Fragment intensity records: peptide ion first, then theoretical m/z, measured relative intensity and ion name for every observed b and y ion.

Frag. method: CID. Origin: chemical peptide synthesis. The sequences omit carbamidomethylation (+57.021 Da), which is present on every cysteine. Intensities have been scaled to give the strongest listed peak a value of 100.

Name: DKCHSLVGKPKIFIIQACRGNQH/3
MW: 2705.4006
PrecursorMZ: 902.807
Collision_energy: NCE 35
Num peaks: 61
271.113 1 b4 2+
284.135 1 y2
314.629 1 b5 2+
371.171 1 b6 2+
386.169 2 y6 2+
398.178 2 y3
404.160 7 b3
420.705 1 b7 2+
421.688 1 y7 2+
449.216 1 b8 2+
455.200 3 y4
513.263 2 b9 2+
541.219 11 b4
542.259 4 y9 2+
598.801 3 y10 2+
611.301 8 y5
625.837 4 b11 2+
628.251 6 b5
672.336 5 y11 2+
682.379 8 b12 2+
728.878 3 y12 2+
741.335 14 b6
755.914 14 b13 2+
771.331 19 y6
812.456 37 b14 2+
840.403 32 b7
841.451 41 y14 2+
842.369 30 y7
868.998 36 b15 2+
897.425 1 b8
933.027 17 b16 2+
934.010 60 y16 2+
968.545 14 b17 2+
970.427 29 y8
983.544 44 y17 2+
1025.520 16 b9
1040.086 33 y18 2+
1048.561 4 b18 2+
1083.511 61 y9
1083.602 61 y19 2+
1122.572 1 b10
1126.611 11 b19 2+
1152.131 45 y20 2+
1155.122 9 b20 2+
1196.595 16 y10
1212.144 22 b21 2+
1232.147 8 y21 2+
1250.667 2 b11
1276.173 100 b22 2+
1343.664 13 y11
1363.751 2 b12
1456.748 3 y12
1510.820 1 b13
1584.843 1 y13
1623.904 1 b14
1681.896 2 y14
1736.988 1 b15
1809.990 1 y15
1865.047 1 b16
1867.012 1 y16
1936.084 1 b17

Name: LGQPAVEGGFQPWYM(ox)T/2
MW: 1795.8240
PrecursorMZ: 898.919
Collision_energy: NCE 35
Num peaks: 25
267.101 2 y2
299.171 2 b3
396.224 1 b4
430.164 5 y3
467.261 4 b5
566.330 20 b6
616.244 2 y4
695.372 30 b7
713.296 87 y5
752.394 6 b8
809.415 7 b9
841.355 20 y6
956.484 22 b10
988.423 4 y7
1045.445 4 y8
1084.542 100 b11
1102.466 21 y9
1181.595 1 b12
1231.509 34 y10
1330.577 4 y11
1367.674 14 b13
1401.614 1 y12
1498.667 11 y13
1530.738 12 b14
1677.773 1 b15

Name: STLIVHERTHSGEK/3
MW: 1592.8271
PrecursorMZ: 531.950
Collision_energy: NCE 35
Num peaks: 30
167.092 1 y3 2+
189.087 4 b2
276.155 1 y2
279.138 1 y5 2+
302.171 4 b3
326.195 1 b6 2+
329.661 1 y6 2+
333.177 1 y3
390.716 1 b7 2+
407.712 3 y7 2+
415.255 3 b4
420.209 2 y4
514.324 12 b5
540.763 7 y9 2+
557.268 1 y5
587.820 1 b10 2+
590.297 34 y10 2+
651.382 2 b6
659.847 3 b12 2+
703.381 100 y12 2+
724.368 8 b13 2+
753.905 3 y13 2+
780.425 1 b7
814.417 1 y7
936.526 1 b8
943.459 1 y8
1037.574 1 b9
1080.518 1 y9
1174.633 1 b10
1179.587 1 y10

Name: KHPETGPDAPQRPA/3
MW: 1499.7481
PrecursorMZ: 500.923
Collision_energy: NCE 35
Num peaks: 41
172.108 1 y3 2+
182.111 1 b3 2+
187.108 4 y2
236.137 1 y4 2+
246.632 1 b4 2+
266.161 11 b2
284.664 44 y5 2+
297.156 1 b5 2+
320.182 5 y6 2+
325.666 1 b6 2+
343.209 7 y3
363.214 1 b3
374.193 4 b7 2+
377.696 1 y7 2+
426.222 11 y8 2+
431.706 24 b8 2+
454.733 6 y9 2+
467.225 100 b9 2+
471.267 16 y4
492.257 8 b4
505.257 1 y10 2+
515.751 3 b10 2+
568.320 84 y5
579.781 4 b11 2+
593.304 4 b5
618.304 72 y12 2+
639.357 12 y6
650.326 10 b6
657.831 16 b12 2+
686.834 4 y13 2+
706.357 1 b13 2+
747.378 1 b7
754.384 4 y7
851.437 1 y8
862.405 4 b8
908.458 1 y9
933.442 17 b9
1009.506 1 y10
1030.495 1 b10
1138.549 1 y11
1158.554 1 b11

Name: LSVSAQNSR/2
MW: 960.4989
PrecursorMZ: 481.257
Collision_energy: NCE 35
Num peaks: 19
175.119 1 y1
201.123 16 b2
252.630 1 y4 2+
262.151 6 y2
288.148 1 y5 2+
300.192 4 b3
331.664 1 y6 2+
376.194 17 y3
387.224 11 b4
424.715 7 y8 2+
458.261 7 b5
504.252 41 y4
575.290 42 y5
586.320 4 b6
662.322 100 y6
700.362 2 b7
761.390 48 y7
787.394 1 b8
848.422 12 y8

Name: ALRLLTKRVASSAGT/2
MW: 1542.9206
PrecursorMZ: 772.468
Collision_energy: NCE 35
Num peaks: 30
248.124 1 y3
335.156 3 y4
341.230 28 b3
422.188 4 y5
454.314 14 b4
476.824 27 b8 2+
489.272 1 y10 2+
493.225 2 y6
526.359 13 b9 2+
561.877 22 b10 2+
567.398 32 b5
592.294 9 y7
602.356 12 y12 2+
605.393 4 b11 2+
648.909 26 b12 2+
668.445 28 b6
680.407 67 y13 2+
684.428 32 b13 2+
712.938 100 b14 2+
748.395 45 y8
796.540 27 b7
876.490 22 y9
952.641 9 b8
977.537 42 y10
1051.710 2 b9
1090.621 41 y11
1122.747 4 b10
1203.706 79 y12
1209.779 1 b11
1296.811 1 b12

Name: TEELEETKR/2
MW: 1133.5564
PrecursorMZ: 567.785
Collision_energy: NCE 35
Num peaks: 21
175.119 7 y1
231.098 42 b2
267.156 1 y4 2+
303.214 5 y2
331.677 3 y5 2+
360.140 38 b3
388.219 8 y6 2+
404.262 26 y3
452.740 73 y7 2+
473.224 12 b4
480.730 1 b8 2+
517.262 24 y8 2+
533.304 49 y4
602.267 6 b5
662.347 94 y5
731.309 6 b6
775.431 86 y6
832.357 3 b7
904.473 100 y7
960.452 2 b8
1033.516 2 y8

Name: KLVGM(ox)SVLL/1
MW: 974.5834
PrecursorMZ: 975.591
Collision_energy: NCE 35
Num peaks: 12
341.255 2 b3
344.254 1 y3
398.276 2 b4
431.286 1 y4
545.312 8 b5
578.322 1 y5
632.344 9 b6
635.343 4 y6
731.412 61 b7
734.412 7 y7
844.496 100 b8
847.496 8 y8

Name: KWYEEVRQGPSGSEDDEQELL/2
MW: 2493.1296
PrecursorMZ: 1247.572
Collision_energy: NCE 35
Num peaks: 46
374.229 1 y3
478.245 1 b3
502.287 2 y4
607.287 2 b4
631.330 1 y5
637.320 1 b10 2+
709.347 1 b12 2+
736.330 4 b5
746.357 1 y6
752.863 1 b13 2+
817.384 4 b14 2+
830.376 1 y15 2+
835.398 7 b6
861.384 1 y7
874.897 7 b15 2+
879.911 1 y16 2+
932.411 15 b16 2+
944.432 1 y17 2+
990.426 1 y8
991.500 17 b7
996.932 7 b17 2+
1008.953 2 y18 2+
1060.961 13 b18 2+
1077.458 2 y9
1090.485 3 y19 2+
1119.558 16 b8
1125.483 32 b19 2+
1134.480 3 y10
1176.580 17 b9
1182.025 100 b20 2+
1183.525 10 y20 2+
1221.512 1 y11
1273.632 2 b10
1318.564 9 y12
1360.664 4 b11
1375.586 11 y13
1417.686 5 b12
1503.645 3 y14
1504.718 4 b13
1633.760 9 b14
1659.746 17 y15
1748.787 20 b15
1758.814 11 y16
1863.814 18 b16
1887.857 6 y17
1992.857 6 b17

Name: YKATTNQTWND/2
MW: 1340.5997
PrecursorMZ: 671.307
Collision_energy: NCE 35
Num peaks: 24
248.088 20 y2
283.153 1 b5 2+
292.166 16 b2
340.174 1 b6 2+
363.203 6 b3
404.203 1 b7 2+
434.167 13 y3
464.250 14 b4
535.215 18 y4
547.767 10 b9 2+
565.298 20 b5
589.775 3 y10 2+
604.788 36 b10 2+
663.273 100 y5
679.341 5 b6
777.316 16 y6
807.400 35 b7
878.364 17 y7
908.447 35 b8
979.412 11 y8
1050.449 26 y9
1094.526 53 b9
1178.544 1 y10
1208.569 1 b10

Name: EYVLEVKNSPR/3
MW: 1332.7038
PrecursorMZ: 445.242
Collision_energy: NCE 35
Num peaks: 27
136.589 3 y2 2+
175.119 1 y1
180.106 1 y3 2+
237.127 2 y4 2+
272.172 3 y2
293.113 6 b2
301.174 10 y5 2+
350.709 51 y6 2+
359.204 11 y3
392.182 1 b3
415.230 100 y7 2+
431.239 3 b7 2+
471.772 68 y8 2+
473.247 25 y4
488.261 9 b8 2+
505.266 1 b4
521.306 23 y9 2+
531.777 1 b9 2+
580.303 1 b10 2+
601.342 3 y5
602.838 6 y10 2+
634.308 12 b5
700.410 2 y6
733.377 2 b6
829.453 1 y7
861.472 1 b7
975.515 1 b8

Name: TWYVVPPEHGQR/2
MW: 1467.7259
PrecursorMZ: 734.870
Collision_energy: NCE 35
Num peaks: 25
288.134 5 b2
303.178 1 y2
360.199 1 y3
362.180 2 y6 2+
410.707 3 y7 2+
451.198 10 b3
460.241 1 y8 2+
497.258 2 y4
509.775 1 y9 2+
550.266 19 b4
591.307 9 y10 2+
626.300 1 y5
649.334 17 b5
684.346 1 y11 2+
723.353 2 y6
746.387 1 b6
820.406 100 y7
843.440 1 b7
919.474 14 y8
972.483 1 b8
1018.543 5 y9
1109.542 1 b9
1166.563 1 b10
1181.606 3 y10
1294.621 1 b11